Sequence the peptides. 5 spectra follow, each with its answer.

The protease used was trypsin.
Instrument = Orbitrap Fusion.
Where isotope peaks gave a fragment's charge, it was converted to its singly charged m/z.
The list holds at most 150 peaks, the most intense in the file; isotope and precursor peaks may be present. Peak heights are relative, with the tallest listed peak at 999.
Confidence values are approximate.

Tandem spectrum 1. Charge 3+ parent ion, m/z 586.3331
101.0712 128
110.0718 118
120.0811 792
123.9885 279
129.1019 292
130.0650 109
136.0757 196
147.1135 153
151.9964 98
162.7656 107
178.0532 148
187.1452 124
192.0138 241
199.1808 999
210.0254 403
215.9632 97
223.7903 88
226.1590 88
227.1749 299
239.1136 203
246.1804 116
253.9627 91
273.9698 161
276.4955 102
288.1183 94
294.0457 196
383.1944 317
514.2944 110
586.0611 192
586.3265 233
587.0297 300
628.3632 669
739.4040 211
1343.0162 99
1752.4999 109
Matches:
- IITEGLQFVQPGVEVK | 90%
Calculated monoisotopic mass: 1755.9771 Da; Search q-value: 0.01
Explained peaks:
101.0712	Imm-Q
120.0811	Imm-F
129.1019	y1-H2O
147.1135	y1
199.1808	a2
227.1749	b2
246.1804	y2
288.1183	internal TEG
383.1944	internal PGVE
514.2944	b5
628.3632	y6
739.4040	y7-NH3

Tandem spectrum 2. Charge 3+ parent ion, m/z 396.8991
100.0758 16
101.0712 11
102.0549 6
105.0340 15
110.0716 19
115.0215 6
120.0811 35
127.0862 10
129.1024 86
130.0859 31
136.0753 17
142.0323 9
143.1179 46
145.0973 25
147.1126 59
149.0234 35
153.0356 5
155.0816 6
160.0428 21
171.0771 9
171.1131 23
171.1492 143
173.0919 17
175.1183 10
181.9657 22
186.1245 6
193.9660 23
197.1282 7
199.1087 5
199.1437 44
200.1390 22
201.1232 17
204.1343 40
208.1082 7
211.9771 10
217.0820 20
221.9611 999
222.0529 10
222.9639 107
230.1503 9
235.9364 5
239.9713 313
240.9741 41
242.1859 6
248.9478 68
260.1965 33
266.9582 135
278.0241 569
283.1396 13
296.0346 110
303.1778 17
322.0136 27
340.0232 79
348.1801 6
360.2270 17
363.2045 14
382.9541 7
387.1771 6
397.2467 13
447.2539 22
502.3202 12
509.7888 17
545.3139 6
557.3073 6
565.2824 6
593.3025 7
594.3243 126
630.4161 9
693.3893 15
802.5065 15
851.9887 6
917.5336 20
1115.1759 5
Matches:
- VATDATKLEIK | 90%
Calculated monoisotopic mass: 1187.6762 Da; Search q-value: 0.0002
Explained peaks:
102.0549	Imm-E
129.1024	y1-H2O
130.0859	y1-NH3
143.1179	a2
147.1126	y1
171.1131	b2
242.1859	y2-H2O
260.1965	y2
502.3202	y4
509.7888	y9²⁺
545.3139	y10²⁺
630.4161	y5
802.5065	y7
917.5336	y8

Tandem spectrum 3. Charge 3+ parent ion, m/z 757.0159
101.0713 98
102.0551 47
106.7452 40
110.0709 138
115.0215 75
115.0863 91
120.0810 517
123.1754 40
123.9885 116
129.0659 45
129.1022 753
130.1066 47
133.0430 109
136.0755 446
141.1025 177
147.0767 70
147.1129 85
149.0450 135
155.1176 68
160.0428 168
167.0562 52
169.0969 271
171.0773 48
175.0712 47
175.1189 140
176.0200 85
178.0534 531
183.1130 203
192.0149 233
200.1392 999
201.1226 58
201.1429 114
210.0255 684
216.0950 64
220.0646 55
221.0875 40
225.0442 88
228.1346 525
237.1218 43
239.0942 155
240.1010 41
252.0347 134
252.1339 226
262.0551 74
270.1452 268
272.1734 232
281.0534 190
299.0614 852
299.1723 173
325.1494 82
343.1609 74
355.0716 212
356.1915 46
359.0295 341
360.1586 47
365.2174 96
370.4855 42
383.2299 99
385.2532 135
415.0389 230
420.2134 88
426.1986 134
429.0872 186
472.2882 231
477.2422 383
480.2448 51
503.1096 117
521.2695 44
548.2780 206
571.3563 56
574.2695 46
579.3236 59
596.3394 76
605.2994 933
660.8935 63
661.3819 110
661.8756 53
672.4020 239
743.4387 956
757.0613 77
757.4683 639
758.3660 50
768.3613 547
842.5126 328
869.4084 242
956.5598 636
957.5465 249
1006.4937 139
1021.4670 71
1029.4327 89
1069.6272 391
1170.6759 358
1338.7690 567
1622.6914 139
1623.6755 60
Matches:
- NLAGYKPDFFSC[+57.0215]TYGAGGSTR | 99%
Calculated monoisotopic mass: 2268.0270 Da; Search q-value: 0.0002
Explained peaks:
120.0810	Imm-F
133.0430	Imm-C(cam)
136.0755	Imm-Y
175.1189	y1
200.1392	a2
201.1429	a2+i
228.1346	b2
299.1723	b3
356.1915	b4
420.2134	y4
426.1986	y9-H2O²⁺
477.2422	y5
548.2780	y6
605.2994	y7
768.3613	y8
869.4084	y9
1006.4937	b9
1021.4670	y19²⁺
1029.4327	y10
1622.6914	y15

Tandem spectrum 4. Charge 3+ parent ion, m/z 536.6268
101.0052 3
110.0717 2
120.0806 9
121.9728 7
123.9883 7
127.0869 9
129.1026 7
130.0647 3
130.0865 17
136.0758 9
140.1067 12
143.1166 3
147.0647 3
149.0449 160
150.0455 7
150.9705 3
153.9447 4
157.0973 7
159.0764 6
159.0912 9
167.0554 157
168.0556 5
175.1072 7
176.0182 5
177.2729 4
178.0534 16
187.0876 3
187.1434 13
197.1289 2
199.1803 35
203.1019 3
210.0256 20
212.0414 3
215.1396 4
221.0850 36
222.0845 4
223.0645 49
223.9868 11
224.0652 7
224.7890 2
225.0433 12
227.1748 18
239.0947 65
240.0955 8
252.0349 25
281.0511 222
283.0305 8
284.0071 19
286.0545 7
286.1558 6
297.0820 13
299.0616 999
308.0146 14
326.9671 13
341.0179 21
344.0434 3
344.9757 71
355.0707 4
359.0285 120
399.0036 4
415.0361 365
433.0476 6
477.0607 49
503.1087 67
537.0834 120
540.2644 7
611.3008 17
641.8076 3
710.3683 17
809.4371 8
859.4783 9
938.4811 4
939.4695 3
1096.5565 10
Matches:
- LIVWSAEVVAGNHGR | 90%
Calculated monoisotopic mass: 1606.8580 Da; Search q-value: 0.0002
Explained peaks:
110.0717	Imm-H
159.0912	Imm-W
199.1803	a2
227.1748	b2
540.2644	y5
611.3008	y6
641.8076	y12²⁺
710.3683	y7
809.4371	y8
938.4811	y9
1096.5565	y11

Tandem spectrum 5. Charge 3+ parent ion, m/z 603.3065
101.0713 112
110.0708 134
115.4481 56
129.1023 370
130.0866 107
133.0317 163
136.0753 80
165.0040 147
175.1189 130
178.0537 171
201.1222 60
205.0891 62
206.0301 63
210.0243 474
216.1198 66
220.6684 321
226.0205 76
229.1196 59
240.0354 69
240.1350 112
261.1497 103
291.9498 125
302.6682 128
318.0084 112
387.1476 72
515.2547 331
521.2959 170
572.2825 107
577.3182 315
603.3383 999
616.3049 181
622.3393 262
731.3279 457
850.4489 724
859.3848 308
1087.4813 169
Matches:
- RINHTVEVQDTPENR | 99%
Calculated monoisotopic mass: 1806.8973 Da; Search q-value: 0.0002
Explained peaks:
101.0713	Imm-Q
110.0708	Imm-H
175.1189	y1
201.1222	internal TV
229.1196	internal VE
261.1497	b4²⁺
302.6682	b5-H2O²⁺
515.2547	y4
521.2959	b4
616.3049	y5
622.3393	b5
731.3279	y6
850.4489	b7
859.3848	y7